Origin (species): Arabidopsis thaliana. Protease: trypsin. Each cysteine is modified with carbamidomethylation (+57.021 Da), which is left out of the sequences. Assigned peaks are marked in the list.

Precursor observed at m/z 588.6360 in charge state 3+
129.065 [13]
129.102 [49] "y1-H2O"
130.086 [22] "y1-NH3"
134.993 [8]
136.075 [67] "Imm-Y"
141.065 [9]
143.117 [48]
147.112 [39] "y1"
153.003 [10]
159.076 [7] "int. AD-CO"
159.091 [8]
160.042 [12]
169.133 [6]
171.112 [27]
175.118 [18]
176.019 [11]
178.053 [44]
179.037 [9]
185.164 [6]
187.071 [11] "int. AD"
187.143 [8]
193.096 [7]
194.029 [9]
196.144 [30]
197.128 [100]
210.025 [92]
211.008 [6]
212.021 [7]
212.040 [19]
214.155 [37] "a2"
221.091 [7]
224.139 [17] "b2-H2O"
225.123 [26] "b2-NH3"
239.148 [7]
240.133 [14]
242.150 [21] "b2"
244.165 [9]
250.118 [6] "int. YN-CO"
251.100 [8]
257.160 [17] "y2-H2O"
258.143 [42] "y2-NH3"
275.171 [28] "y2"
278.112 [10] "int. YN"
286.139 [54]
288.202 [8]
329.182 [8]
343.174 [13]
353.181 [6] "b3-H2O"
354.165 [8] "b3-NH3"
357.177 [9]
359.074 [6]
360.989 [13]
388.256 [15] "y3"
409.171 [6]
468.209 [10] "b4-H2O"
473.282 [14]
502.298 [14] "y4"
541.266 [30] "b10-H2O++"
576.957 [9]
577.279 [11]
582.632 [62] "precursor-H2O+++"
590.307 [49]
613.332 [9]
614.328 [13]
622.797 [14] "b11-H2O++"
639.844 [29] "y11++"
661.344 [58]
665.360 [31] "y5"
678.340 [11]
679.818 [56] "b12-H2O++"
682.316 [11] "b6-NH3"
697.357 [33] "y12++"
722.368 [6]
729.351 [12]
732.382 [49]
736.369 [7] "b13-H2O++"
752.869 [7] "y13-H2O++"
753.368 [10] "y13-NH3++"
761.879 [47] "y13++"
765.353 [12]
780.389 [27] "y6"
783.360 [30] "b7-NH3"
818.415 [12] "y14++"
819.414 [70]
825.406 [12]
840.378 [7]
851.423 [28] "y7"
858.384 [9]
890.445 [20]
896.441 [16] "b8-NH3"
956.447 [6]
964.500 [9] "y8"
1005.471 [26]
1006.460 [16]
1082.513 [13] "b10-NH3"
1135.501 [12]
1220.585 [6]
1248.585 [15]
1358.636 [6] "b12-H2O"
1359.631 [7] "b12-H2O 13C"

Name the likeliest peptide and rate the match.
QLEDGRTLADYNIQK, almost certain

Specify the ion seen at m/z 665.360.
The signal at m/z 665.360 is annotated y5: the last 5 residues (YNIQK), charge 1+.

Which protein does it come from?
Ubiquitin-ribosomal protein eL40z fusion protein (RPL40A, B9DHA6), residues 49 to 63; the same sequence is also encoded elsewhere (other genes: 35).

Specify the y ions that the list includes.
y1, y2, y3, y4, y5, y6, y7, y8, y11, y12, y13 and y14.